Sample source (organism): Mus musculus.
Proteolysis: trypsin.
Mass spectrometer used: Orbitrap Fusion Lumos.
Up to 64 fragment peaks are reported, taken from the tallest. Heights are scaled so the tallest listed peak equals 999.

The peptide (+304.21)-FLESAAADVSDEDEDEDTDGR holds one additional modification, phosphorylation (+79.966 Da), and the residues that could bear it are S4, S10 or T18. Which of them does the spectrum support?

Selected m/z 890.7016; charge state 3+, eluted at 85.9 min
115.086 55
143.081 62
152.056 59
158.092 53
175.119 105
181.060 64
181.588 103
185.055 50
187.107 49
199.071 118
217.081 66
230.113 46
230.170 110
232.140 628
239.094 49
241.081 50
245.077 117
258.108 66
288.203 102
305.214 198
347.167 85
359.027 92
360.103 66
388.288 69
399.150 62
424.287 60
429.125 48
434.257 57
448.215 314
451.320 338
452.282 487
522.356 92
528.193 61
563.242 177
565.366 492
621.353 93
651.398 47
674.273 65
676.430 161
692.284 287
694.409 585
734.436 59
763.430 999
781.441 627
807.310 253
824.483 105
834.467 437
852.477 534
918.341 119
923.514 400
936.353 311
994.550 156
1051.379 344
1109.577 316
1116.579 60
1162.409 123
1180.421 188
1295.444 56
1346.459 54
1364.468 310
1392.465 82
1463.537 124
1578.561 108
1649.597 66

Result: site S10, (+304.21)-FLESAAADVS(+79.97)DEDEDEDTDGR. Localization to S10 is in line with b4 at 781.441, b5 at 852.477 and b6 at 923.514; localization to S4 is not. Agreement with y4 at 448.215, y8 at 936.353 and y9 at 1051.379 is found for S10 but not for T18.

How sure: 99%
Annotated peaks:
115.09 → int AA-CO
143.08 → int AA
158.09 → y1-NH3
175.12 → y1
199.07 → int ES-H2O
217.08 → int ES
230.11 → int SAA
232.14 → y2
245.08 → int DE
258.11 → int AAD
305.21 → intact tag
347.17 → y3
360.10 → int DED
424.29 → a1
448.22 → y4
452.28 → b1
563.24 → y5
565.37 → b2
674.27 → y6-H2O
692.28 → y6
694.41 → b3
763.43 → b4-H2O
781.44 → b4
807.31 → y7
824.48 → a5
834.47 → b5-H2O
852.48 → b5
918.34 → y8-H2O
923.51 → b6
936.35 → y8
994.55 → b7
1051.38 → y9
1109.58 → b8
1162.41 → y10-H2O
1180.42 → y10
1295.44 → y11
1364.47 → y12-H3PO4
1463.54 → y13-H3PO4
1578.56 → y14-H3PO4
1649.60 → y15-H3PO4